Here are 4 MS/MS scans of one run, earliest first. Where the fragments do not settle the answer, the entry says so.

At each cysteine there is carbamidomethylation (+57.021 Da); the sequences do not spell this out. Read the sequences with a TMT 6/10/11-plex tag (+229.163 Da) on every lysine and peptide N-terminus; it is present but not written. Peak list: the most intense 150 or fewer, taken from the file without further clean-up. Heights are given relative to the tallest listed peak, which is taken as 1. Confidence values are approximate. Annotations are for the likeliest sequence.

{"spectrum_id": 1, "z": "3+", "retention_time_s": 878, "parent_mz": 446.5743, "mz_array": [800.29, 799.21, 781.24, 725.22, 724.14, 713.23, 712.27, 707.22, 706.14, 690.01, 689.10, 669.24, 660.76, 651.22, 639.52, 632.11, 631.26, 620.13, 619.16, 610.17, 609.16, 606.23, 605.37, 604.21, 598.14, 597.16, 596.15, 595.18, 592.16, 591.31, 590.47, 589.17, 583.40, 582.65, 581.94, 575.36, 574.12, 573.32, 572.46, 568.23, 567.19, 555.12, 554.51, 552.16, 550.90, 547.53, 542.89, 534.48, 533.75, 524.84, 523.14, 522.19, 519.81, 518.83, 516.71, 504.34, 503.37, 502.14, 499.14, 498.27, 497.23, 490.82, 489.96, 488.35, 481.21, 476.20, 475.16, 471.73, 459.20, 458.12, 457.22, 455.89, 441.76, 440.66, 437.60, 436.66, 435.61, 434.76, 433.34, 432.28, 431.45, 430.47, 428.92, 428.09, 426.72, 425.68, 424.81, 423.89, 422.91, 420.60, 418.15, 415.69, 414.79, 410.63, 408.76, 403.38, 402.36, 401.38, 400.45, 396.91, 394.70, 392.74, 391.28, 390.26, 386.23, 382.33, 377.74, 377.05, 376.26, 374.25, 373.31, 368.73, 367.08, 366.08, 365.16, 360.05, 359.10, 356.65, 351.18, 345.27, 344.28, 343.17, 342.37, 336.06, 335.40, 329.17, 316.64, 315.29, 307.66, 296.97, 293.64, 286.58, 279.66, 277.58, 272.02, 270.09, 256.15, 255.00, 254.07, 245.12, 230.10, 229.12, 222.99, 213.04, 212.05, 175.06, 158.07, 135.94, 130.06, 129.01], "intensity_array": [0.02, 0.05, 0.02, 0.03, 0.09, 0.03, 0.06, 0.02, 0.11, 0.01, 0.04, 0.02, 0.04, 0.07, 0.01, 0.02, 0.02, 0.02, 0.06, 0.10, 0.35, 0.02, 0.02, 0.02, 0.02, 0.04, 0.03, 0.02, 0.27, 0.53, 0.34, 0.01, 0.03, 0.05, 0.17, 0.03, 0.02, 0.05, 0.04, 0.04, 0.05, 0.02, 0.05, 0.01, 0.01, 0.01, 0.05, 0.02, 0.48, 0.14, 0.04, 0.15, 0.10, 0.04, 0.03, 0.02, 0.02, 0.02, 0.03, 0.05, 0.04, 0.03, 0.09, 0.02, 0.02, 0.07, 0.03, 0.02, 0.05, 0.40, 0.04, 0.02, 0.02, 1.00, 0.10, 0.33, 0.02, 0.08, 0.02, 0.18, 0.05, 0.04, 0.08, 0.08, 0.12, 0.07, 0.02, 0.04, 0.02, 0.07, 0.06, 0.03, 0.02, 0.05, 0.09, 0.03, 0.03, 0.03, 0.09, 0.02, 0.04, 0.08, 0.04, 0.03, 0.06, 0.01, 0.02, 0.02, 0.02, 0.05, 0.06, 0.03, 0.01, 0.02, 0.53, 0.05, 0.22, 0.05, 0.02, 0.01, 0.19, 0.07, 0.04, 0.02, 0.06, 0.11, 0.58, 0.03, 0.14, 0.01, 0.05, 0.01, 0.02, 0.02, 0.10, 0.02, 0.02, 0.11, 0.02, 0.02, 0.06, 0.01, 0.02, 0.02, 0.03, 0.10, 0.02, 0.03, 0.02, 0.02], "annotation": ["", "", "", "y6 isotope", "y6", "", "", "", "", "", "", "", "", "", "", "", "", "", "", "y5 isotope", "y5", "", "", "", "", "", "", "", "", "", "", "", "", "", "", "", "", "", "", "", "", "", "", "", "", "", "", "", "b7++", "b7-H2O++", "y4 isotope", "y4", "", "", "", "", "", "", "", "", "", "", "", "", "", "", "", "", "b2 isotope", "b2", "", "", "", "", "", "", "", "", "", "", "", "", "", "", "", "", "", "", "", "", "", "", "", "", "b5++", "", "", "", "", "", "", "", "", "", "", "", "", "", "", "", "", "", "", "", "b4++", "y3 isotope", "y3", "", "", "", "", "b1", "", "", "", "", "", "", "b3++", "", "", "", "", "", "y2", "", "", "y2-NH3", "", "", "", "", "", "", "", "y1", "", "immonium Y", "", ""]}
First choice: IDRDSYSPR, probability 0.99

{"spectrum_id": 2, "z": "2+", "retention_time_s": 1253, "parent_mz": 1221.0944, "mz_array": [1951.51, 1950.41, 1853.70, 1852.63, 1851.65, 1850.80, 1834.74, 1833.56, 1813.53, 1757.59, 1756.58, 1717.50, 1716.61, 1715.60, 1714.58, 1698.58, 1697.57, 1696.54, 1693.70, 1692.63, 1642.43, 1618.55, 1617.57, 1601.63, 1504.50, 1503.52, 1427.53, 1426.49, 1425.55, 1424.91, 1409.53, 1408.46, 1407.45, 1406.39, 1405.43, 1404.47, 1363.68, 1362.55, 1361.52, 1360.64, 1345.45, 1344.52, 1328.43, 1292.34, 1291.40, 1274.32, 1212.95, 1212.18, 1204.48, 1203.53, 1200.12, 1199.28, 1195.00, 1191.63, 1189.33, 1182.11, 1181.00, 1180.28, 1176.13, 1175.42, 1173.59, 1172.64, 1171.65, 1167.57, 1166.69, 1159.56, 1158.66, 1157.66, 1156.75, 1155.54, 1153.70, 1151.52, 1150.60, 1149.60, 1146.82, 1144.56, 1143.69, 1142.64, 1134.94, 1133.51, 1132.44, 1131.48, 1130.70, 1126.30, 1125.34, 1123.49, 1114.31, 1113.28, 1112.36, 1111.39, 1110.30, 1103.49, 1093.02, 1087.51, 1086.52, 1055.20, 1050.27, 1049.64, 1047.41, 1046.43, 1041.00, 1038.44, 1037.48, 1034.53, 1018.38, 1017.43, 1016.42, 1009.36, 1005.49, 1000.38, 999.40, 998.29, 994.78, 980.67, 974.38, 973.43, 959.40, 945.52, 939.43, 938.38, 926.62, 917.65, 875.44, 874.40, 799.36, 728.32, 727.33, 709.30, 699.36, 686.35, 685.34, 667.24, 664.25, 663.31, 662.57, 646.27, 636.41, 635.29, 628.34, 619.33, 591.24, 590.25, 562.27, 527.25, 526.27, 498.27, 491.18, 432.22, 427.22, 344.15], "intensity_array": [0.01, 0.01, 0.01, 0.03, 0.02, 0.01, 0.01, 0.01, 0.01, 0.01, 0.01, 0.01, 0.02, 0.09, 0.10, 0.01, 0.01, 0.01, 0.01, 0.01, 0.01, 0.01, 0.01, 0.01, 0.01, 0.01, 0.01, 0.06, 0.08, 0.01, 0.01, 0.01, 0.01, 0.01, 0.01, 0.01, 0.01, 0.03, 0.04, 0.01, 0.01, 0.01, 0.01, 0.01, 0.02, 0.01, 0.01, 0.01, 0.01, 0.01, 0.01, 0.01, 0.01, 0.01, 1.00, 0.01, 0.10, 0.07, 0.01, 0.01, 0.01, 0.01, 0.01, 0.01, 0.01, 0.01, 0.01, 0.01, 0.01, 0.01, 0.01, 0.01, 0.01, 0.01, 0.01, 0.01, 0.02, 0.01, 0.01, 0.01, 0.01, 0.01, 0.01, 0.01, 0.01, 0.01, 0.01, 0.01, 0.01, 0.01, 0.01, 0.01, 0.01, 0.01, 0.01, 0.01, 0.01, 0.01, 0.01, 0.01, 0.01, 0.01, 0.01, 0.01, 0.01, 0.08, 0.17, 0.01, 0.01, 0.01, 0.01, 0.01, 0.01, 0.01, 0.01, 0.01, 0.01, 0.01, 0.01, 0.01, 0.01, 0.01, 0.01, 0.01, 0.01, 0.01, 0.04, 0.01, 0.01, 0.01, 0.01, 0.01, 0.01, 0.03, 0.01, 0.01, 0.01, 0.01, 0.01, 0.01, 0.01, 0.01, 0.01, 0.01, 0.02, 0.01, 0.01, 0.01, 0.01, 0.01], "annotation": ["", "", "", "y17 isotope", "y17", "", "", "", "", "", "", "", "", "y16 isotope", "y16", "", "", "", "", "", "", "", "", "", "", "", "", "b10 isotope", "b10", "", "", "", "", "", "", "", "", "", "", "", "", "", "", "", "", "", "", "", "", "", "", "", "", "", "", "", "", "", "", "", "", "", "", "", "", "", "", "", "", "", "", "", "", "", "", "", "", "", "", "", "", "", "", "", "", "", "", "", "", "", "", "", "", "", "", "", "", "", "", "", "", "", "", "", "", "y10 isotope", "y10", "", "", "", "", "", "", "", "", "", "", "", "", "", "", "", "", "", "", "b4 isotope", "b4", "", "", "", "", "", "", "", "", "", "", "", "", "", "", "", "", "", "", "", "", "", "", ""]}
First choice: NM[Oxidation]VHPNVICDGCNGPVVGTR, probability 0.90

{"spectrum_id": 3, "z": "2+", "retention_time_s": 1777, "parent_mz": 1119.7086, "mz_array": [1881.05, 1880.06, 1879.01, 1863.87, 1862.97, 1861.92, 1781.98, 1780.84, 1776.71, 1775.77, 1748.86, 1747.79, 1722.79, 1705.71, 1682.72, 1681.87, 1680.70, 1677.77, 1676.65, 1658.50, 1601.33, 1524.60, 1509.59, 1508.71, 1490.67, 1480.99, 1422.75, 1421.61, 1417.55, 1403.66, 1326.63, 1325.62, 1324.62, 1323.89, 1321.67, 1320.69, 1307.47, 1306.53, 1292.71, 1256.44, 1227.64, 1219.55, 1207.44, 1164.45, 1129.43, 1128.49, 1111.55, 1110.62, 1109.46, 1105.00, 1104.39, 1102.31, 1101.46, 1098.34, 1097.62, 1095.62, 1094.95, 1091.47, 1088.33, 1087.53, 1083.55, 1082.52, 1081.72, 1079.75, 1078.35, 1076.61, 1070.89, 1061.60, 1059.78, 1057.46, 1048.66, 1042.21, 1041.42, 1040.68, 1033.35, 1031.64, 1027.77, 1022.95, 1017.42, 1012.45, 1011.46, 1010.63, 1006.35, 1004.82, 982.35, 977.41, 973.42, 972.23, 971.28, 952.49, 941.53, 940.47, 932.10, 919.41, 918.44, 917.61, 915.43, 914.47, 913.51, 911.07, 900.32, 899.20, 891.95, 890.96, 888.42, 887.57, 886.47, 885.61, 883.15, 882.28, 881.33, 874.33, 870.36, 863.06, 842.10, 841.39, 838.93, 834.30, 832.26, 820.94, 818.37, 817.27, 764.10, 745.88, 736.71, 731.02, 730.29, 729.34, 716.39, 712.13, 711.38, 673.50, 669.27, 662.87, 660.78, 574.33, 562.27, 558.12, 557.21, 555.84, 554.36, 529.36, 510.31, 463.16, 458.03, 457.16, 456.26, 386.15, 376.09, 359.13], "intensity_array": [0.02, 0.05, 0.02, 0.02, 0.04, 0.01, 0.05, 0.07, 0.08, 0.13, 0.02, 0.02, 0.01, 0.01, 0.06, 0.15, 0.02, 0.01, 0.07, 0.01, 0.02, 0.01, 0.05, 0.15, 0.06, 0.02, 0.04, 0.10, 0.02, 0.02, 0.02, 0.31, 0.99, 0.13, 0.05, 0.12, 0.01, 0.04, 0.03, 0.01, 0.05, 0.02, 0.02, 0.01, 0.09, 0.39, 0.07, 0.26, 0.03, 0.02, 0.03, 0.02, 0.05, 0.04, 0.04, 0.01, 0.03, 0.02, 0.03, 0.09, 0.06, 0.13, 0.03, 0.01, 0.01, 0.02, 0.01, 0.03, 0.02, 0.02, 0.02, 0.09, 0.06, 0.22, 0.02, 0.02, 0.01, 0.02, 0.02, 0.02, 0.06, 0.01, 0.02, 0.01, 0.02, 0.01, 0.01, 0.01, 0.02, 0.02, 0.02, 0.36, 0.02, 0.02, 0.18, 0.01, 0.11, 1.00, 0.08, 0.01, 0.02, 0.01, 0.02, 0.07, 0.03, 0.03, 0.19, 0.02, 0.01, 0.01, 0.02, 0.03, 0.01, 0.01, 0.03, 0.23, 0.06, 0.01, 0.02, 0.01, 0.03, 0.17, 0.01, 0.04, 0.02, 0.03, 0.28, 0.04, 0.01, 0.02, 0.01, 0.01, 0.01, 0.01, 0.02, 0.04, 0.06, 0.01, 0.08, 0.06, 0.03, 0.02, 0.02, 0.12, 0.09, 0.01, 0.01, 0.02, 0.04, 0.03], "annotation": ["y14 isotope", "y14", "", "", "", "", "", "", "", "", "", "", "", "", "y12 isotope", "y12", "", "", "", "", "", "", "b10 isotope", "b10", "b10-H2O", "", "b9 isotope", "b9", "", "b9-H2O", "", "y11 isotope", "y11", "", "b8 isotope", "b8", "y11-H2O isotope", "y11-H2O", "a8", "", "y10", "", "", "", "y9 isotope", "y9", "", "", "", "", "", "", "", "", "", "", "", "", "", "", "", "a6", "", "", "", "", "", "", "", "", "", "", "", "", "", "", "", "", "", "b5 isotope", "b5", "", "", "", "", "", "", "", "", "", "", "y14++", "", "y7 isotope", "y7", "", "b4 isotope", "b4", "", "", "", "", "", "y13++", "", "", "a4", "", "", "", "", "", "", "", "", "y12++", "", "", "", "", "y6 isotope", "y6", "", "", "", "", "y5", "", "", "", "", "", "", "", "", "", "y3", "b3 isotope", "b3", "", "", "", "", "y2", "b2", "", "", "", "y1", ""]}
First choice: EVVKPVPITSPAVSK, probability 0.99

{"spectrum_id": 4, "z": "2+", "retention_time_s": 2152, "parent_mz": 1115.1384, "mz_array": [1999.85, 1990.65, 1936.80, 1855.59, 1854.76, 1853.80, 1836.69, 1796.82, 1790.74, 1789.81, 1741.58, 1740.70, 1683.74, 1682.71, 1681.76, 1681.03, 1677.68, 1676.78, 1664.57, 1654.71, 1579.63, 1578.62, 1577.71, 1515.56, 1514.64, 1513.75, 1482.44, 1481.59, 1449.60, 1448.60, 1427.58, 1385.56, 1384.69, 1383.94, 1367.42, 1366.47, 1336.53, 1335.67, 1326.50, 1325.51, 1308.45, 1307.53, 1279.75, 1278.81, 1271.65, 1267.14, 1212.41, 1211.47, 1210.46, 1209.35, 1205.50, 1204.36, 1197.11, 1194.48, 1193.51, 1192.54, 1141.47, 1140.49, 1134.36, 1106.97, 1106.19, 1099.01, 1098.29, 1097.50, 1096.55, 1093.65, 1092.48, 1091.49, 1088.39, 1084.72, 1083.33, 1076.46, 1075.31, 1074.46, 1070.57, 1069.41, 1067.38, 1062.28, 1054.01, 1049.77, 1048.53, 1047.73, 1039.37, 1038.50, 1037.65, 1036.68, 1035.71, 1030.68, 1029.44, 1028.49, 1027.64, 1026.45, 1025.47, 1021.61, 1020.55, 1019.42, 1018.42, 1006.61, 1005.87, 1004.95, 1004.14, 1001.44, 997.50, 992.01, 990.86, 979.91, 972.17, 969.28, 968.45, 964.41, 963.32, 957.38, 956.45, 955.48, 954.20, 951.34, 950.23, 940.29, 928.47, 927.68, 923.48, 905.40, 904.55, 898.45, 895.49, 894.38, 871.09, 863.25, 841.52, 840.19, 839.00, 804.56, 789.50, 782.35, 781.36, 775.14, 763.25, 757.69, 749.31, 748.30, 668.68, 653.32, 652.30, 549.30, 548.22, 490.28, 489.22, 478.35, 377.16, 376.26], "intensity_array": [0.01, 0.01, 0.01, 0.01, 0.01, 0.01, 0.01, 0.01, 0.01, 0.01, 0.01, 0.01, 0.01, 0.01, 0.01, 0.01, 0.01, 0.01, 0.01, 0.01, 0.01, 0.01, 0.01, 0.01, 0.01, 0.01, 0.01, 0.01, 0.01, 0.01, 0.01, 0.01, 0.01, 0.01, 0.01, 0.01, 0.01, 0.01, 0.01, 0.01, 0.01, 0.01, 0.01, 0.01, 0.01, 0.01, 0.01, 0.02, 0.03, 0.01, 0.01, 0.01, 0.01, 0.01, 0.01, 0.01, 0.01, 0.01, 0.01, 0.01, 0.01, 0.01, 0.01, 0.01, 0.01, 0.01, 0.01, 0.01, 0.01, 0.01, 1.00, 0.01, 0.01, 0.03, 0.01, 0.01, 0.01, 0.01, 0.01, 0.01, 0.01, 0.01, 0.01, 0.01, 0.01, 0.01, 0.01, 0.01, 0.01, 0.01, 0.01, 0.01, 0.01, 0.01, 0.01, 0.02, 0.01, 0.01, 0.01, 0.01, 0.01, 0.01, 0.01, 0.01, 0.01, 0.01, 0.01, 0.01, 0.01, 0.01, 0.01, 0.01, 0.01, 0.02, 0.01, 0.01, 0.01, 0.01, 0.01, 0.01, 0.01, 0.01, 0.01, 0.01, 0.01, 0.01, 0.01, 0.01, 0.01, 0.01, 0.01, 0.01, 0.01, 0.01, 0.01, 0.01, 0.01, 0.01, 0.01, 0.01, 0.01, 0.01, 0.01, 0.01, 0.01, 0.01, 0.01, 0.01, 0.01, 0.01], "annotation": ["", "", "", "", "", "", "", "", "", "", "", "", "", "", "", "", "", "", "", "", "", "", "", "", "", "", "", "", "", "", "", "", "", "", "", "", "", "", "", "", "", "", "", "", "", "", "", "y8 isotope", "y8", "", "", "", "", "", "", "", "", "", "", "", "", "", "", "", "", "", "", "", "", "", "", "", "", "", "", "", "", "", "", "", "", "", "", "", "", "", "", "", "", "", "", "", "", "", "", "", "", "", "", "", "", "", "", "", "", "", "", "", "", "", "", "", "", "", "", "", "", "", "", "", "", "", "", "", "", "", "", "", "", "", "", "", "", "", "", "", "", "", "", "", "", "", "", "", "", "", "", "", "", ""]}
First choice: GM[Oxidation]LKDNAMLEYLK, probability 0.55

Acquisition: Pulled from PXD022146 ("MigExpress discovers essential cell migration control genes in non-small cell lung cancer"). The sample material stems from Homo sapiens. Proteomes of 54 non-small cell lung cancer cell lines, classed by measured migration speed, were profiled to find genes whose expression differs between fast- and slow-migrating cells. Cell lines were multiplexed with TMT10plex together with a pooled reference, and each plex was fractionated before LC-MS. Digested with trypsin. These are CID spectra acquired on Orbitrap Fusion Lumos. MS2 resolution: low (0.5 m/z tolerance).